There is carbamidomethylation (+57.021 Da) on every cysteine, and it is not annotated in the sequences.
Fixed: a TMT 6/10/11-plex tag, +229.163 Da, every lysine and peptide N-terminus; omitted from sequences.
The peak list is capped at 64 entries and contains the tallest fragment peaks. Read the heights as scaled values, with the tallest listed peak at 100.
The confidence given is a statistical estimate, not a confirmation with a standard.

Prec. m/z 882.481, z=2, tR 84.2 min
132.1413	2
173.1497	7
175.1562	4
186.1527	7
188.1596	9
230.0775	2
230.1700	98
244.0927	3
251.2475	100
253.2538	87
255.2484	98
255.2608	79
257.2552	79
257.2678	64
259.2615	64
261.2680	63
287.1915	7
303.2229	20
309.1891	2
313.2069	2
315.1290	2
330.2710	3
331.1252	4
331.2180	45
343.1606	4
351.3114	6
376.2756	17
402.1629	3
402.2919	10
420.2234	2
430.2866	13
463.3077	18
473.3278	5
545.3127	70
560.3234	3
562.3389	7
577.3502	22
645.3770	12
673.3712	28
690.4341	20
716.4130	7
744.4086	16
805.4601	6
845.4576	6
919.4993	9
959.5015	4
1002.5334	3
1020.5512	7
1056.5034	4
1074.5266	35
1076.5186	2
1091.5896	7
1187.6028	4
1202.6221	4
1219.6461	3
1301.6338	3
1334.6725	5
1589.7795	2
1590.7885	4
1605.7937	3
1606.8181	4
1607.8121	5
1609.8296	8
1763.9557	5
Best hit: TVDQATNDINSK
Probability: 0.99
Modified residues: only the fixed ones; Elemental formula: C68[13C]8H128N18[15N]2O27; Monoisotopic mass: 1762.9467 Da; Source protein: ZP domain-containing protein (MGAL_10B052630, A0A8B6FDI6); Neutral mass: 1762.947 Da; Residues the ladder does not order: none
Marked peaks:
230.1700	intact tag
303.2229	a1
315.1290	internal DQA
331.1252	internal TND
331.2180	b1
343.1606	internal VDQ
376.2756	y1
402.1629	internal ATND
402.2919	a2
430.2866	b2
463.3077	y2
545.3127	b3
560.3234	y3-NH3
577.3502	y3
645.3770	a4
673.3712	b4
690.4341	y4
716.4130	a5
744.4086	b5
805.4601	y5
845.4576	b6
919.4993	y6
959.5015	b7
1002.5334	y7-H2O
1020.5512	y7
1074.5266	b8
1091.5896	y8
1187.6028	b9
1202.6221	y9-NH3
1219.6461	y9
1334.6725	y10
1763.9557	p

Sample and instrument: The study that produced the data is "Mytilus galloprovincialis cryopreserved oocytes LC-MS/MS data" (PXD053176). Derived from Mytilus galloprovincialis. The sample: material: oocytes; multiplexed conditions: seawater control, DMSO 1.5 M, ethylene glycol 1.5 M, each cryoprotectant with flash freezing or monitored slow freezing; fraction: 3. Cleaved with trypsin. Measured on LTQ Orbitrap Elite.